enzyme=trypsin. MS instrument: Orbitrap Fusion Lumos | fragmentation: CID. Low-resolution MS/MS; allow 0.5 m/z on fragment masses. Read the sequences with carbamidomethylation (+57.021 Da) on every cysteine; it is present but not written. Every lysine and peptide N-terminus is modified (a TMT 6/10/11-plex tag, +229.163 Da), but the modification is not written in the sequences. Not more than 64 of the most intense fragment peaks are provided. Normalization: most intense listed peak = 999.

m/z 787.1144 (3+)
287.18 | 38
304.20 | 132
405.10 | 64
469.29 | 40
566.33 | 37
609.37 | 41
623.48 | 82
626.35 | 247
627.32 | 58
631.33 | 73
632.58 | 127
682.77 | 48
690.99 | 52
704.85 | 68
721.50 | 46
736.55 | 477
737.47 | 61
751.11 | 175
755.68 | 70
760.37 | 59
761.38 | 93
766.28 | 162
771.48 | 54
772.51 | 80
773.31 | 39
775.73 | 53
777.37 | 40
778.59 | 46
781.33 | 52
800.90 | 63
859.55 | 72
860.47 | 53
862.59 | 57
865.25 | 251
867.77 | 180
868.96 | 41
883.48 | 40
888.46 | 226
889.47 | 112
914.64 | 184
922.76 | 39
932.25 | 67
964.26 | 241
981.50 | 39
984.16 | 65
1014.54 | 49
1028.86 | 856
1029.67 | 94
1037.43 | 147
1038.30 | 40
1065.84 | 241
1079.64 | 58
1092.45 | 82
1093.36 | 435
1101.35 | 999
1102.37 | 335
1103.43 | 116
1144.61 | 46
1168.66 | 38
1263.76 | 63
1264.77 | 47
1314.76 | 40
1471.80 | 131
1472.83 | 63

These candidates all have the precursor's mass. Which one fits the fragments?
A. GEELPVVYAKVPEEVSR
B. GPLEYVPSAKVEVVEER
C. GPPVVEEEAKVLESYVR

Candidate B, GPLEYVPSAKVEVVEER. Ion matches (b and y): 5 for A, 19 for B and 5 for C.

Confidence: 0.99
Annotation:
b1: 287.18
y2: 304.20
a3: 469.29
b4: 626.35
b4 iso1: 627.32
y5: 631.33
y11²⁺: 736.55
b10²⁺: 751.11
y6: 760.37
a5: 761.38
b5-H2O: 771.48
p-H2O³⁺: 781.33
y7: 859.55
b12²⁺: 865.25
y13²⁺: 867.77
b6: 888.46
b6 iso1: 889.47
b13²⁺: 914.64
y14²⁺: 932.25
b14²⁺: 964.26
b15²⁺: 1028.86
y16²⁺: 1037.43
b16²⁺: 1093.36
y11: 1471.80
y11 iso1: 1472.83